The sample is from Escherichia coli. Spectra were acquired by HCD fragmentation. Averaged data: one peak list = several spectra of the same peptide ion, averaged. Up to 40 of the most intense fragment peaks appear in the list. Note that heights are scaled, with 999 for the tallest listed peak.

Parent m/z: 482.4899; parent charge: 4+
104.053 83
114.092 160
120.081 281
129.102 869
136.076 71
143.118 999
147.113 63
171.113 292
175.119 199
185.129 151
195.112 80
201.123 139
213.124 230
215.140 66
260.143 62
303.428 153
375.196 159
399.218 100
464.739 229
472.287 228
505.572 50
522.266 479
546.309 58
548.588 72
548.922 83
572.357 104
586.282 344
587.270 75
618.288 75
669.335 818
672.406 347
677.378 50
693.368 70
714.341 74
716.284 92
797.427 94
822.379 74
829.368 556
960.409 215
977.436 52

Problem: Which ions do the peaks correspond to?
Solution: 104.053 is imm(M), 120.081 is imm(F), 143.118 is a2, 171.113 is b2, 175.119 is y1, 260.143 is int(MK), 375.196 is y3, 399.218 is y6(2+), 464.739 is y7(2+), 505.572 is y12(3+), 522.266 is y4, 548.588 is y13(3+), 548.922 is y13(3+) isotope, 586.282 is y14(3+), 669.335 is y5, 797.427 is y6, 822.379 is y13(2+)

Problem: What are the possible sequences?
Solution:
* AVLEERADDMKFFAER: 99%